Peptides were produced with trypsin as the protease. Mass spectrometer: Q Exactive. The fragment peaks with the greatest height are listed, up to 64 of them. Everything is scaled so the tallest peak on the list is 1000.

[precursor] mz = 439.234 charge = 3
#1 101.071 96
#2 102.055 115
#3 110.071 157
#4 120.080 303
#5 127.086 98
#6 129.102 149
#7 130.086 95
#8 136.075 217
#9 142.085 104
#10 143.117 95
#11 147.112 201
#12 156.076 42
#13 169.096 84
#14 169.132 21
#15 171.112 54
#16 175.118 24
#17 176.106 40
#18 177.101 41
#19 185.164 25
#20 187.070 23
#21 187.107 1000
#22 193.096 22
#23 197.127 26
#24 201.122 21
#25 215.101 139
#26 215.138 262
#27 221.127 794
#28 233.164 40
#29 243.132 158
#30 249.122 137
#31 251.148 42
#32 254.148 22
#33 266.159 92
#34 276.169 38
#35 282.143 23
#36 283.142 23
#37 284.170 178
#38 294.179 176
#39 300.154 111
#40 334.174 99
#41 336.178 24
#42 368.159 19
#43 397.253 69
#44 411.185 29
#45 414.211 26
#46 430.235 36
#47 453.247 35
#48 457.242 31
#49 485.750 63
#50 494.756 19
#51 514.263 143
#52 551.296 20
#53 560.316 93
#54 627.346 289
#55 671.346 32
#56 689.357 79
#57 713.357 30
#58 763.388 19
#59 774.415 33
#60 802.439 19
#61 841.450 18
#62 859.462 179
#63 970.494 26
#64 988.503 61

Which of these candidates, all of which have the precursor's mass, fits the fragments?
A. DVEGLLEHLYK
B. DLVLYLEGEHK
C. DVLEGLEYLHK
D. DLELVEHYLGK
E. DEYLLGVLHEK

DVLEGLEYLHK, option C. In terms of matched b and y ions, the counts are 7 for A, 4 for B, 12 for C, 1 for D and 1 for E.

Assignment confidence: secure
Fragment matches:
* 147.112 = y1 +K
* 284.170 = y2 +H
* 397.253 = y3 +L
* 560.316 = y4 +Y
* 689.357 = y5 +E
* 802.439 = y6 +L
* 859.462 = y7 +G
* 430.235 = y7^2
* 988.503 = y8 +E
* 494.756 = y8^2
* 551.296 = y9^2 +L
* 215.101 = b2 +DV
* 129.102 = y1-H2O
* 130.086 = y1-NH3
* 266.159 = y2-H2O
* 671.346 = y5-H2O
* 336.178 = y5-H2O^2
* 841.450 = y7-H2O
* 970.494 = y8-H2O
* 485.750 = y8-H2O^2
* 187.107 = a2
* 143.117 = internal GL-CO
* 171.112 = internal GL
* 187.070 = internal EG
* 215.138 = internal LE-CO
* 243.132 = internal LE
* 251.148 = internal LH
* 282.143 = internal LEG-H2O
* 300.154 = internal LEG
* 414.211 = internal YLH
* 102.055 = E immonium
* 110.071 = H immonium
* 136.075 = Y immonium